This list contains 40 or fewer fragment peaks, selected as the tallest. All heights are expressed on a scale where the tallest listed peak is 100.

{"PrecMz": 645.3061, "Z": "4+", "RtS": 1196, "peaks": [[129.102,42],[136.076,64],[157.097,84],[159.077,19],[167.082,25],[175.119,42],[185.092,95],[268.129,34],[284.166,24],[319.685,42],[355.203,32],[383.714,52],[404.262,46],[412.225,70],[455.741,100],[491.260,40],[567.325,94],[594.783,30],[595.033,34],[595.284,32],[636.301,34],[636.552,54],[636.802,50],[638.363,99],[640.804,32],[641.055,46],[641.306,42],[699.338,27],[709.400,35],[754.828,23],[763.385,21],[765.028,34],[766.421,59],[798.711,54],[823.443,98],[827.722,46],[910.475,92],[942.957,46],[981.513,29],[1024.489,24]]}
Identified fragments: 175.12: y1 +R, 404.26: y3 +TK, 567.33: y4 +Y, 284.17: y4++, 638.36: y5 +A, 319.69: y5++, 709.40: y6 +A, 355.20: y6++, 766.42: y7 +G, 383.71: y7++, 823.44: y8 +G, 412.23: y8++, 910.48: y9 +S, 455.74: y9++, 981.51: y10 +A, 491.26: y10++, 699.34: y14++, 763.39: y15++ +K, 942.96: y19++, 1024.49: y20++ +Y, 765.03: y23+++ +GST, 798.71: y24+++ +T, 827.72: y25+++ +S, 185.09: b2 +PS, 167.08: b2-H2O, 268.13: b3-H2O, 754.83: b15-H2O++, 157.10: a2, 640.80: prec-H2O++++, 641.06: prec-NH3++++, 159.08: int TG, 136.08: Y immonium, 641.31: prec-NH3++++ iso1
Peptide candidates:
* PSTGSTYGSSQKEESAASGGAAYTKR - 0.99
Chemical formula: C106H168N32O43; Calculated monoisotopic mass: 2577.1943 Da; Cleavages seen: 16 of 25; Protein: Thyroid hormone receptor-associated protein 3 (THRAP3, Q9Y2W1); Residues: 322-347; Organism: Homo sapiens; Stretches of unproven order: G4-T6, G8-Q11, E13-A16, T24-K25

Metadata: The sample comes from Homo sapiens. Sample details: strain: K562; material: nuclear fraction; extract: total protein; method: nanoLC-MS/MS Q Exactive Plus, data-dependent. The fragmentation method was HCD.